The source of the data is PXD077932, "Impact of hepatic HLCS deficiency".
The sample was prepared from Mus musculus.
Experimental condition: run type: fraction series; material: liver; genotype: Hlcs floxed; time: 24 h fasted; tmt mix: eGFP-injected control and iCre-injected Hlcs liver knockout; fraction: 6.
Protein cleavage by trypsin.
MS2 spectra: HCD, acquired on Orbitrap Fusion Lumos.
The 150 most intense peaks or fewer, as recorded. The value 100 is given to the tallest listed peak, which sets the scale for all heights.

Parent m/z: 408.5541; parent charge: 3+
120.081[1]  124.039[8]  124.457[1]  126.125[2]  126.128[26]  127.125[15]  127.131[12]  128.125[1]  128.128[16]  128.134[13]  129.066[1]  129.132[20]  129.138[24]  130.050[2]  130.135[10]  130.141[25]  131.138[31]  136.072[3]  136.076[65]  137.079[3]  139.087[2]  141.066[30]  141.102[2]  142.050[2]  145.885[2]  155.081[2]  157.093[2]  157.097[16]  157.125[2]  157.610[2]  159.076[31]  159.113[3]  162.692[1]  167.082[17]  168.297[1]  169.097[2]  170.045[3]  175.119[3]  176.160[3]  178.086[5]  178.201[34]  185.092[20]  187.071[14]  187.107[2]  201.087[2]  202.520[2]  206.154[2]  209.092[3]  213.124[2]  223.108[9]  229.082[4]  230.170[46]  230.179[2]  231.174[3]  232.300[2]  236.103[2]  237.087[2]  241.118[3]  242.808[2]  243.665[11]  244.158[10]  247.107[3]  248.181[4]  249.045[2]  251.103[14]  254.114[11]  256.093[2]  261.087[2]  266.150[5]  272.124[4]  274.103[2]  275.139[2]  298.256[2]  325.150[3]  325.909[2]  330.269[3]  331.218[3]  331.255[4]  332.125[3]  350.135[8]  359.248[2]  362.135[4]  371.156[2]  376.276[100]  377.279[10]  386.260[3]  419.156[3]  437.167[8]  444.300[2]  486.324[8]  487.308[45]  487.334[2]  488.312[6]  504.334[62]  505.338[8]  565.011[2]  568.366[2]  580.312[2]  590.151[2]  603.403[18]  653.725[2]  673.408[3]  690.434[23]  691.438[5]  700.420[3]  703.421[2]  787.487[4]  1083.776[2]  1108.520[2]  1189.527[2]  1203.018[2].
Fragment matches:
376.276 y1
504.334 y2
603.403 y3
690.434 y4
787.487 y5
187.071 b2
350.135 b3
437.167 b4
359.248 y1-17
486.324 y2-18
487.308 y2-17
244.158 y2-17^2+
673.408 y4-17
332.125 b3-18
419.156 b4-18
159.076 a2
157.097 internal SP-28
159.113 internal SV-28
167.082 internal SP-18
169.097 internal SV-18
185.092 internal SP
187.107 internal SV
223.108 internal YS-28
251.103 internal YS
254.114 internal SPS-18
272.124 internal SPS
136.076 immonium Y
230.170 whole tag
126.125 reporter
126.128 reporter
127.125 reporter
127.131 reporter
128.125 reporter
128.128 reporter
128.134 reporter
129.132 reporter
129.138 reporter
130.135 reporter
130.141 reporter
131.138 reporter
137.079 immonium Y isotope
231.174 whole tag isotope
377.279 y1 isotope
488.312 y2-17 isotope
505.338 y2 isotope
691.438 y4 isotope
Best hit: GEYSPSVQK(+229.16)
Certainty: 99%
Alternatives: nothing close
Mods: a TMT 6/10/11-plex tag on K9
Calculated monoisotopic mass: 1222.6397 Da
Precursor mass error: +0.7 ppm
Explained intensity: 78%
Bond coverage: 7 of 8
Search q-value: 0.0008
From protein: Uricase (Uox, P25688)
Protein positions: 228-236
Species: Mus musculus
Measured neutral mass: 1222.640 Da